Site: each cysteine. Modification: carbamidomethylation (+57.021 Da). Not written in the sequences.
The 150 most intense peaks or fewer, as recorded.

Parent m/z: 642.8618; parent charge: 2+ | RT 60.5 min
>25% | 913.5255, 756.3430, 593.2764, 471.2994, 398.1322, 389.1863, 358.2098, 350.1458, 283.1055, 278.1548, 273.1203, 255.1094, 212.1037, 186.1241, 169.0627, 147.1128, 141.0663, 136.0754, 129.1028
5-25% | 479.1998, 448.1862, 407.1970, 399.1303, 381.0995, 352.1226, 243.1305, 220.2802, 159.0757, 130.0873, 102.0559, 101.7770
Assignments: 147.11 is y1 +K | 358.21 is y3 +PN | 471.30 is y4 +L | 913.53 is y8 | 159.08 is b2 +GT | 273.12 is b3 +N | 129.10 is y1-H2O | 130.09 is y1-NH3 | 141.07 is b2-H2O | 255.11 is b3-H2O | 102.06 is Imm-E
Putative IDs:
  GTNVSIIELPNK | 99%
Mods: none | Formula: C56H97N15O19 | Theoretical neutral mass: 1283.7085 Da | Explained intensity: 36% | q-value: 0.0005 | From protein: Glycosyl hydrolase, family 31 (SP_0312, A0A0H2UNJ3) | Residues: 594-605 | Organism: Streptococcus pneumoniae

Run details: This one is from Streptococcus pneumoniae TIGR4. Recorded for this sample: strain: TIGR4; material: purified 70S ribosome; extract: in-gel trypsin digest, three gel slices. Proteolytic enzyme: trypsin. The instrument in this experiment was Q Exactive HF.